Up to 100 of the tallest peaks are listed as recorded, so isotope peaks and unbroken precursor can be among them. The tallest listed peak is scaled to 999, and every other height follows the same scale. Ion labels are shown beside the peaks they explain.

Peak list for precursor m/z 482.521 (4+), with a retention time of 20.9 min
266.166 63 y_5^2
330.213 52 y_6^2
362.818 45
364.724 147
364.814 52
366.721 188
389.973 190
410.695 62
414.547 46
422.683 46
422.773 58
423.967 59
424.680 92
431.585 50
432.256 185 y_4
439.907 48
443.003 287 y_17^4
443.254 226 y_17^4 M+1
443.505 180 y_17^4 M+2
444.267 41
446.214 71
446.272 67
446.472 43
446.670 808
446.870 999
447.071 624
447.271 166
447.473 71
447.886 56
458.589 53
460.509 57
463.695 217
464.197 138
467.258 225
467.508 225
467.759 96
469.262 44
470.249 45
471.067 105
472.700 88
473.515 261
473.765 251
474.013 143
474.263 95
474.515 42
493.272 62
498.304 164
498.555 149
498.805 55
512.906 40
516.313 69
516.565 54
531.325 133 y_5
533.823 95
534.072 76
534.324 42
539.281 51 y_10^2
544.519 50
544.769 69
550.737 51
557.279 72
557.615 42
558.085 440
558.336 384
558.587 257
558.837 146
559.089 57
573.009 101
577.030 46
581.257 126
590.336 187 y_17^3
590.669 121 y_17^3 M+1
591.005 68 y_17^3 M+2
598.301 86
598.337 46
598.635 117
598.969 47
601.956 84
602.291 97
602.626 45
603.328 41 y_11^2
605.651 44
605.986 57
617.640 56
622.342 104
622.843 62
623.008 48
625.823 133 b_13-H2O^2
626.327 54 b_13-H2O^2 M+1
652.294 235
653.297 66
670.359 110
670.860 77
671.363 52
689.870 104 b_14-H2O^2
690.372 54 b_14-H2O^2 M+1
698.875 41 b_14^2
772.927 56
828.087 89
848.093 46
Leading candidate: ASPKPAGLKESSDKVSRVA
ID confidence: 0.90
PTMs: none | Elemental formula: C82H143N25O28 | Share of listed intensity explained: 16% | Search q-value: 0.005 | Protein match: Microtubule-associated protein 1B (MAP1B, P46821) | Organism: Homo sapiens | Neutral mass: 1926.055 Da | Order taken from the database: A1-S2, P3-L8, E10-D13, S16-A19

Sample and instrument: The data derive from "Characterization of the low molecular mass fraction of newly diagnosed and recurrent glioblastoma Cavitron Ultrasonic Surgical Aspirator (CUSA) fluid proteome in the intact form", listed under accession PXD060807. The biological material was derived from Homo sapiens. Sample conditions: material: CUSA fluid from 5-ALA positive periphery; clinical group: newly diagnosed glioblastoma; extract: <10 kDa filtrate, intact peptides (FASP); pooling: pooled across patients. Undigested sample; no protease applied. Instrument for these spectra: LTQ Orbitrap Elite.